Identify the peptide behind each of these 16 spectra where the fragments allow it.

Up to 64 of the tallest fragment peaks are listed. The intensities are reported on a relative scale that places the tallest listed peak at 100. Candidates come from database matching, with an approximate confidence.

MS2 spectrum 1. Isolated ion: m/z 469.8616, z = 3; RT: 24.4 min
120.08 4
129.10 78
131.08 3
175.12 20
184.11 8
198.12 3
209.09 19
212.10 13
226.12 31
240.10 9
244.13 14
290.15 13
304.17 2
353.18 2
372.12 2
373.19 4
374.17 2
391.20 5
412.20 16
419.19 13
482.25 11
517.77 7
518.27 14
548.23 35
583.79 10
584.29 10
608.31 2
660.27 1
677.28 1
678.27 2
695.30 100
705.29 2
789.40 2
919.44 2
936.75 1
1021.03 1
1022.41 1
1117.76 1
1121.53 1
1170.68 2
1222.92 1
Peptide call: unidentified

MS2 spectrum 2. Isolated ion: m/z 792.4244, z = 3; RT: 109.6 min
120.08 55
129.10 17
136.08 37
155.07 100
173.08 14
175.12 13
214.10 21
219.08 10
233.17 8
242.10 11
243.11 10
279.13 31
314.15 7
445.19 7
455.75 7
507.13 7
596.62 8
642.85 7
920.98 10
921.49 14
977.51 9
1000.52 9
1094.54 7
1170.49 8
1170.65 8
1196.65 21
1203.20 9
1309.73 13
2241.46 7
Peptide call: none found

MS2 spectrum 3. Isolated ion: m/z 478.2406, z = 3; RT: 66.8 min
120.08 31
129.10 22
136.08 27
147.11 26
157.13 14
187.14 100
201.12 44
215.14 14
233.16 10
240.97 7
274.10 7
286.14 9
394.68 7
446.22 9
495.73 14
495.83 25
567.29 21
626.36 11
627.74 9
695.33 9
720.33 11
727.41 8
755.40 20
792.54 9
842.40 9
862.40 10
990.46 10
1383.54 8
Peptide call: TIDLGAAAHYTGDK
Conf.: probable, 90%
Taxon: Homo sapiens
Fragment annotation: 129.10 = y1-H2O | 136.08 = Y immonium | 147.11 = y1 | 187.14 = a2 | 215.14 = b2 | 274.10 = int(TGD) | 286.14 = int(DLG) | 495.73 = y10²⁺ | 720.33 = y6 | 862.40 = y8 | 990.46 = y10

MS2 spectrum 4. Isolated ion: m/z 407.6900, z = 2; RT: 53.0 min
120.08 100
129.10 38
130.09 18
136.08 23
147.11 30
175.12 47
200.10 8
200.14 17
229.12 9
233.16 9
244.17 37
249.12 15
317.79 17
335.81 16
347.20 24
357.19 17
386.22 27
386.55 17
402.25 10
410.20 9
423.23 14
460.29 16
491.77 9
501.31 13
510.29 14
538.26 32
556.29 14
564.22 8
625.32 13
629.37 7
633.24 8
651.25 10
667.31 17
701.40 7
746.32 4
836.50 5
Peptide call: unknown

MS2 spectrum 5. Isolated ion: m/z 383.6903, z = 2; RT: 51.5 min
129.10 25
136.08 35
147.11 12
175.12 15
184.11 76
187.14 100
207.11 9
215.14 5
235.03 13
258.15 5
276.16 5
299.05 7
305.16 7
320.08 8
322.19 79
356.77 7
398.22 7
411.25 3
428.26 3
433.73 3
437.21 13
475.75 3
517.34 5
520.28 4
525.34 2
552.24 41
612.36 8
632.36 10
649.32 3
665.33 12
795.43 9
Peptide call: no confident match

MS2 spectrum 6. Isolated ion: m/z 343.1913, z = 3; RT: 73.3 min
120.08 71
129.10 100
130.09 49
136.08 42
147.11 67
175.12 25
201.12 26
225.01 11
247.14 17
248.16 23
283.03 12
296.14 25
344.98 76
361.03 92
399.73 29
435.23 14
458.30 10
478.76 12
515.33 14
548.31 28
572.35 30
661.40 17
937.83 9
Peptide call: none found

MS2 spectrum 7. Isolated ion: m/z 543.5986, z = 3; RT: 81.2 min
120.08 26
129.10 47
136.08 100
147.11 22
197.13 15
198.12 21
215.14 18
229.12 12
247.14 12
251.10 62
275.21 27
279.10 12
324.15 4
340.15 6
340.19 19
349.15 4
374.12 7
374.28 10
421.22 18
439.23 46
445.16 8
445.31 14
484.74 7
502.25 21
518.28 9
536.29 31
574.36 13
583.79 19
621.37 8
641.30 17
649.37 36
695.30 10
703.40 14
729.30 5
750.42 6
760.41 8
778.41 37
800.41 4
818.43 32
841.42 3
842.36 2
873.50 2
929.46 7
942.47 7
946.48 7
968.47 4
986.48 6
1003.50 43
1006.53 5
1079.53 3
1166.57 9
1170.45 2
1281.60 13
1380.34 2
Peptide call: unknown

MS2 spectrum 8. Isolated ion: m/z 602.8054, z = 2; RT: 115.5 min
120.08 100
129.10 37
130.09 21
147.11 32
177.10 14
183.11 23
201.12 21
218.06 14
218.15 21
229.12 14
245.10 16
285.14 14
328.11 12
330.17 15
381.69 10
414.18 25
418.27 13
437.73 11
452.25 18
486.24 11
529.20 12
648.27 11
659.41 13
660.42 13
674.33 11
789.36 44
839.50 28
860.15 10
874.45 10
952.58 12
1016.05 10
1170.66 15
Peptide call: none found

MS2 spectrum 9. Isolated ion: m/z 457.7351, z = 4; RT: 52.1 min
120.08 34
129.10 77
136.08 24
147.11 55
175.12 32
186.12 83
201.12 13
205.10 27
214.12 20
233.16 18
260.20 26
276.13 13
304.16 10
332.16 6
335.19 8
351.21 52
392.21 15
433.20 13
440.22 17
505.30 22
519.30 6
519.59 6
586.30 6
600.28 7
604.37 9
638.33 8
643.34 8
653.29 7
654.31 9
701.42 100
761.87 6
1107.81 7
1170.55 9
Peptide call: no confident match

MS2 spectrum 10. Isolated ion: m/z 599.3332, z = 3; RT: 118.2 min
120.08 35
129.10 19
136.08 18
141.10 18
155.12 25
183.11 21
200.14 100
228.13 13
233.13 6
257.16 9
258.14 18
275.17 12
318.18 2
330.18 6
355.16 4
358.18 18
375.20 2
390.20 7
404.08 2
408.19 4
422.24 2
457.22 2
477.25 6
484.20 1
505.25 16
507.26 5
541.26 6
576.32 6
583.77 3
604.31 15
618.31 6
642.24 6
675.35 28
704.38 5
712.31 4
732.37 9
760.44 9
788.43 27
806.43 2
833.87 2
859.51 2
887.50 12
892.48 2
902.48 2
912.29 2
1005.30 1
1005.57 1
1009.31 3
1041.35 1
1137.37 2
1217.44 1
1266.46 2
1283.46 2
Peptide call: not identified

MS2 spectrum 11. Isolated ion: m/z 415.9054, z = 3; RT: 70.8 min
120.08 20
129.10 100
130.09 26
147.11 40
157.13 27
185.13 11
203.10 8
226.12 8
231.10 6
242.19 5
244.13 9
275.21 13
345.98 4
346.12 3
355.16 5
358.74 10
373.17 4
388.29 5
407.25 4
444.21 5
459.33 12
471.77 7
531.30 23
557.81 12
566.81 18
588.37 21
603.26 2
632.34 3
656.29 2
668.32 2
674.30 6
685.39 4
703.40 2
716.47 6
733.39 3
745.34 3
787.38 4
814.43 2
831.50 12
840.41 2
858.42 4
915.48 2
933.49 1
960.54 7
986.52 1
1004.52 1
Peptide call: no confident match

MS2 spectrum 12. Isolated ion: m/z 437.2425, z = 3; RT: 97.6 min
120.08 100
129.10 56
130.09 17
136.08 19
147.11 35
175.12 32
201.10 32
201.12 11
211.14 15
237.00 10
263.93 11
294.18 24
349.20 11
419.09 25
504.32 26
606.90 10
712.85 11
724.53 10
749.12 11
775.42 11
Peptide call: unidentified

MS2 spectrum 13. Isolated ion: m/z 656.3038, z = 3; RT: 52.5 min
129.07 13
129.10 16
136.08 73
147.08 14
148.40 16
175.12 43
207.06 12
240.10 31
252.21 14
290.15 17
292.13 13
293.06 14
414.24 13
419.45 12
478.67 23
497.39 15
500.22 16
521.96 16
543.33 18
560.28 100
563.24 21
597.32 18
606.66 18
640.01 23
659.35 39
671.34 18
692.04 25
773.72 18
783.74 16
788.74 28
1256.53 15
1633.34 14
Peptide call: not identified

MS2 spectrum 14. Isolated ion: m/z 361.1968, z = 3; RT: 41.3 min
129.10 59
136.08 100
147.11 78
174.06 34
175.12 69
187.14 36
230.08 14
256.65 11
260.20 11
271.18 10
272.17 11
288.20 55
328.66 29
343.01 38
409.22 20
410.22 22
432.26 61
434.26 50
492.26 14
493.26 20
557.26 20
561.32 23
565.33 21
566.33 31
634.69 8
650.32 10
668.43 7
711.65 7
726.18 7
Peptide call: not identified

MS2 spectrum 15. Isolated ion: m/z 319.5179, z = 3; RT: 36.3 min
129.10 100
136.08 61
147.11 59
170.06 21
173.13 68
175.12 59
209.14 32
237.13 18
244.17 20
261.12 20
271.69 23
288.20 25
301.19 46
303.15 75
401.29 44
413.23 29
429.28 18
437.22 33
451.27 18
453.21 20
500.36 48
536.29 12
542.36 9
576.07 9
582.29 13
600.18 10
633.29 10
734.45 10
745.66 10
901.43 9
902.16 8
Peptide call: LEGDLKGPK
Conf.: possible, 45%
Could also be: IEGDLKGPK [possible, 45%]
Fragment annotation (top candidate): 129.10 = y1-H2O | 147.11 = y1 | 244.17 = y2 | 271.69 = y5²⁺ | 301.19 = y3 | 413.23 = y8-H2O²⁺ | 429.28 = y4 | 542.36 = y5

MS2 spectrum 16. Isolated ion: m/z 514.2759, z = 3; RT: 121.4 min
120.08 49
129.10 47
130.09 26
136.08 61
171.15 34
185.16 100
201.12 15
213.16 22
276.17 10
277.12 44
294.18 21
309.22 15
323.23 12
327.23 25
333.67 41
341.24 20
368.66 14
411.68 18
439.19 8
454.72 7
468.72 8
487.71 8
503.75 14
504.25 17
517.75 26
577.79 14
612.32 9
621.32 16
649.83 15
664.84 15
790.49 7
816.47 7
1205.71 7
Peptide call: VISSREQVHQTTR
Conf.: unlikely, 30%
Fragment annotation: 185.16 = a2 | 213.16 = b2 | 276.17 = y2 | 612.32 = y10-H2O²⁺ | 621.32 = y10²⁺ | 664.84 = y11²⁺

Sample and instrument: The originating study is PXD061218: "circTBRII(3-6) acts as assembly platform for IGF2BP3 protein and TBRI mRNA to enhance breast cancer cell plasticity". Sampled organism(s): Homo sapiens. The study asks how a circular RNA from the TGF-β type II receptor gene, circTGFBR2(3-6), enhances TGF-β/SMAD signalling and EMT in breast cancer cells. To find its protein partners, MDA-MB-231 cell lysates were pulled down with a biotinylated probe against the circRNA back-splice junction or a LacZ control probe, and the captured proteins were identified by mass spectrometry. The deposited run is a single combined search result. The proteins were cleaved with trypsin. Instrument = Orbitrap Exploris 480; fragmentation = HCD.